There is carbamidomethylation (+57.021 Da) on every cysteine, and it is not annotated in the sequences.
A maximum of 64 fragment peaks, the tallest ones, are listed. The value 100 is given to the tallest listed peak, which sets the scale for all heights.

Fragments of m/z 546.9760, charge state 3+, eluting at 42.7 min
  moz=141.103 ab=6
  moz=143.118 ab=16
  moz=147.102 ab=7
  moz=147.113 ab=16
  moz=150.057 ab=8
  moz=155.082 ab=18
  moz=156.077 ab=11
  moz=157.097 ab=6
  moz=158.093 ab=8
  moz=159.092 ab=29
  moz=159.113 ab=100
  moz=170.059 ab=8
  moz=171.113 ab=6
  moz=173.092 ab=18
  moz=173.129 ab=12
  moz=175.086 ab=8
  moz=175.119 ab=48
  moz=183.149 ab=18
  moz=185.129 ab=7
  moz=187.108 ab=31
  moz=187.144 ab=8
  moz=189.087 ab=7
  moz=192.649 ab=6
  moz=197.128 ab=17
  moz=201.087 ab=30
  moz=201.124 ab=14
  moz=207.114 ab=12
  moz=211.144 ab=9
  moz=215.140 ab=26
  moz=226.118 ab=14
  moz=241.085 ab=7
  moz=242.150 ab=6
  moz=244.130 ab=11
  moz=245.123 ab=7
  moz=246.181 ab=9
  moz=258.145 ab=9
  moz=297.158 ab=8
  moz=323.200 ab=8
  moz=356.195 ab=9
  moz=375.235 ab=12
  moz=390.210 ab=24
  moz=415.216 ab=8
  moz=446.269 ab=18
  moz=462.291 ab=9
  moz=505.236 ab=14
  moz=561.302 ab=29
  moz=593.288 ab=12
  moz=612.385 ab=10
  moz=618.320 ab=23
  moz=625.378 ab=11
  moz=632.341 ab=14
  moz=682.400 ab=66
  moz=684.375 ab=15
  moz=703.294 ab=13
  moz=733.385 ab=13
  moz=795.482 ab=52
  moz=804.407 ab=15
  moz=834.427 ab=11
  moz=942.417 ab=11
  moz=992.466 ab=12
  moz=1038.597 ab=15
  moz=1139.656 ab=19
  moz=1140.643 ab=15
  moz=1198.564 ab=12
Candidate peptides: {"SVAEITDKLGLHSLR": "99%"}
Modifications: none
Matched intensity: 37%
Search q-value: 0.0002
Neutral mass: 1637.906 Da
Residues whose order the peaks leave open: S1-V2, E4-I5, L11-H12, S13-L14
Fragment ions: a(2) (159.11); y(6) (682.40); y(7) (795.48); y(1) (175.12); b(2) (187.11); y(10) (1139.66); y(9) (1038.60); y(3) (375.24); y(5) (625.38); y(8)(2+) (462.29); b(3) (258.15); int AEIT (415.22); y(1)-17 (158.09)

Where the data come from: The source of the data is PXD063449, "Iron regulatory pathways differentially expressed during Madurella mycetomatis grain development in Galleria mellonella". In terms of species, the sample is from Madurella mycetomatis. The sample: strain: MM55; material: mycelia; treatment: iron limitation; time: 7 days; medium: iron-deplete yeast nitrogen base with glucose and glutamine, pH 6.5; extract: SDS lysate, FASP tryptic digest. The proteins had been digested by trypsin. Acquisition: HCD on Q Exactive.